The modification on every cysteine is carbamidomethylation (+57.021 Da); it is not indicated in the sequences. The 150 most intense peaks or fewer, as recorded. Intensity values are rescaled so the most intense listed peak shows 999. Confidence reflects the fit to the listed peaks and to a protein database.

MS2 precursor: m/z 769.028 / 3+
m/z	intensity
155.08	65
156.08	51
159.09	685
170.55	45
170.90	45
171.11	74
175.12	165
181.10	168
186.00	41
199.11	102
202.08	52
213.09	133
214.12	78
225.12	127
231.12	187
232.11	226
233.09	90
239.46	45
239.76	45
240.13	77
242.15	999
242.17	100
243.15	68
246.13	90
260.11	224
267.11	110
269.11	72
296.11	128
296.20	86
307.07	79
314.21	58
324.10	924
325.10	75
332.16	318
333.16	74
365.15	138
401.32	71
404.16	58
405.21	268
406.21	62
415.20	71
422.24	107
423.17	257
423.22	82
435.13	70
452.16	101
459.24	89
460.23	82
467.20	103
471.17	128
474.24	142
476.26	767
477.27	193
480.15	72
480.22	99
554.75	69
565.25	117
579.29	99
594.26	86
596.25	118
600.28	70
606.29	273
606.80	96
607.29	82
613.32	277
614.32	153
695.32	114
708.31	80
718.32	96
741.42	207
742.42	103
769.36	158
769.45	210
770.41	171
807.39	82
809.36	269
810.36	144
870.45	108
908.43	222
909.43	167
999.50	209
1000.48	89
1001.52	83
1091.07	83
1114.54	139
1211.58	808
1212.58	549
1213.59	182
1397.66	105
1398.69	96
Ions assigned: 175.12 = y1 +R; 476.26 = y4 +PGF; 613.32 = y5 +H; 741.42 = y6 +K; 870.45 = y7 +E; 999.50 = y8 +E; 1114.54 = y9 +D; 1211.58 = y10 +P; 606.29 = y10^2; 1397.66 = y11 +W; 199.11 = b2 +TP; 467.20 = b4 +MH; 596.25 = b5 +E; 695.32 = b6 +V; 809.36 = b7 +N; 908.43 = b8 +V; 718.32 = b12^2; 459.24 = y4-NH3; 181.10 = b2-H2O; 171.11 = a2; 155.08 = int PG; 213.09 = int PD; 214.12 = int VN; 267.11 = int HE; 269.11 = int MH; 471.17 = int PDEE; 480.22 = int HEVN; 708.31 = int PMHEVN; 159.09 = imm(W); 477.27 = y4+i; 606.80 = y10^2+i; 614.32 = y5+i; 742.42 = y6+i; 810.36 = b7+i; 909.43 = b8+i; 1212.58 = y10+i; 1213.59 = y10+2i
Shortlist:
1. TPMHEVNVWPDEEKHPGFR 0.99
Mods: none; Chemical formula: C103H149N29O30S; Share of listed intensity explained: 50%; Bond coverage: 14 of 18; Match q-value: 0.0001; Source protein: Isopenicillin N synthase (MMYC01_200574, A0A175WGJ3); Organism: Madurella mycetomatis; Neutral mass: 2304.062 Da

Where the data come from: Species of origin: Madurella mycetomatis. Sample conditions: strain: MM55; material: mycelia; treatment: iron limitation; time: 7 days; medium: iron-deplete yeast nitrogen base with glucose and glutamine, pH 6.5; extract: SDS lysate, FASP tryptic digest. Digestion enzyme: trypsin. Precursors were fragmented using HCD; instrument: Q Exactive.